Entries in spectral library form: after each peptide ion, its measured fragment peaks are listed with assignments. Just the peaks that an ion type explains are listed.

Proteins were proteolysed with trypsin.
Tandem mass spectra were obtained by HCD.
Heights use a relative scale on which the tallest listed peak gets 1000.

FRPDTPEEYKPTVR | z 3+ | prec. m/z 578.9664
```
102.055=112 [immonium E]
120.081=51 [immonium F]
136.076=266 [immonium Y]
175.119=146 [y1]
199.108=49 [TP internal]
227.103=60 [PE internal]
236.648=56 [y4²⁺]
287.150=122 [b2-NH3]
292.166=57 [YK internal]
300.696=54 [y5²⁺]
304.177=72 [b2]
356.146=39 [PEE internal]
357.685=30 [b6²⁺]
375.235=48 [y3]
422.205=33 [b7²⁺]
437.744=44 [y7-H2O²⁺]
454.277=49 [y4-H2O]
455.261=73 [y4-NH3]
472.288=1000 [y4]
516.257=208 [b4]
559.796=50 [y9²⁺]
572.961=31 [precursor-H2O³⁺]
573.287=44 [precursor-NH3³⁺]
599.294=59 [b5-H2O]
600.384=179 [y5]
617.305=301 [b5]
716.356=35 [y12²⁺]
763.446=193 [y6]
815.406=68 [a7]
843.400=221 [b7]
892.489=119 [y7]
944.448=110 [a8]
972.443=354 [b8]
1021.530=49 [y8]
1107.513=132 [a9]
1118.589=42 [y9]
1135.509=127 [b9]
```
Reliability: confident

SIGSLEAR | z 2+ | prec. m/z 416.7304
```
173.129=1000 [a2]
175.119=155 [y1]
201.124=89 [b2]
229.130=31 [y2-NH3]
240.134=40 [b3-H2O]
246.156=165 [y2]
258.144=22 [b3]
375.199=56 [y3]
488.285=36 [y4]
575.316=52 [y5]
614.328=59 [y6-H2O]
632.337=787 [y6]
```
Reliability: confident